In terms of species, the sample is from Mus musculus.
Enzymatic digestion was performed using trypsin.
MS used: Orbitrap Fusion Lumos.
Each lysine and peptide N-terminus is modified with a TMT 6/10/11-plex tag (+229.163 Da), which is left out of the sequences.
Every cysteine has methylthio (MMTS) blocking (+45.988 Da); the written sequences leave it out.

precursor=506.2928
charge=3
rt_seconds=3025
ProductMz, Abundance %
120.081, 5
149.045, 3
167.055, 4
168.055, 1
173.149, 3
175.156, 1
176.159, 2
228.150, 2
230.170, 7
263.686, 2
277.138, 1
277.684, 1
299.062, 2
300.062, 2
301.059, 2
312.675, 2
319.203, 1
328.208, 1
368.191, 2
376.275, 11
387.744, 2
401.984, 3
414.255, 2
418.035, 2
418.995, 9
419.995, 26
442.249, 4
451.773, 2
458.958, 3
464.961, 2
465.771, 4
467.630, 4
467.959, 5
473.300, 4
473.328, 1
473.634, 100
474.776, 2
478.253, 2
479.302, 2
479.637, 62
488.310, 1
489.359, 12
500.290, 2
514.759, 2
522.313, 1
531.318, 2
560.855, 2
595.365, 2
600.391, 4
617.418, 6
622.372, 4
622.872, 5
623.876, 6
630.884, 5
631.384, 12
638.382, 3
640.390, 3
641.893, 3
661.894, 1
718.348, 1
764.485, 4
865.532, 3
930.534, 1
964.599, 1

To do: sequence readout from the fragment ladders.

Precursor: m/z 506.2928; charge: 3+; neutral mass: 1515.857 Da.

In the y series, reading runs from the C-terminus and begins at water plus a proton (19.018):
y1 376.275: +357.257 = K(+229.16)
y2 489.359: +113.084 = L/I
y3 617.418: +128.059 = Q
y4 764.485: +147.067 = F
y5 865.532: +101.047 = T
y6 964.599: +99.067 = V
How far from the last y ion to MH+? 552.26 = an unassigned stretch

Sequence with mass gaps: [552.26 Da]VTFQLK. Any L could be I.

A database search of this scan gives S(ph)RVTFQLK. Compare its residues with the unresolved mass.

(tmt)-S(ph)R weighs 552.262, for the gap of 552.26.
Calculated mass 1515.858 Da; observed 1515.857 Da.

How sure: 99%
Annotated peaks: 376.275: y1+ | 489.359: y2+ | 617.418: y3+ | 764.485: y4+ | 865.532: y5+ | 964.599: y6+ | 560.855: y7++ | 277.138: b2++ | 514.759: b6++ | 600.391: y3-NH3+ | 228.150: b2-H3PO4++ | 277.684: b3-H3PO4++ | 328.208: b4-H3PO4++ | 368.191: b4-H2O++ | 930.534: b6-H3PO4+ | 465.771: b6-H3PO4++ | 522.313: b7-H3PO4++ | 473.634: prec-H3PO4+++ | 500.290: prec-H2O+++ | 120.081: immonium F | 230.170: cleaved tag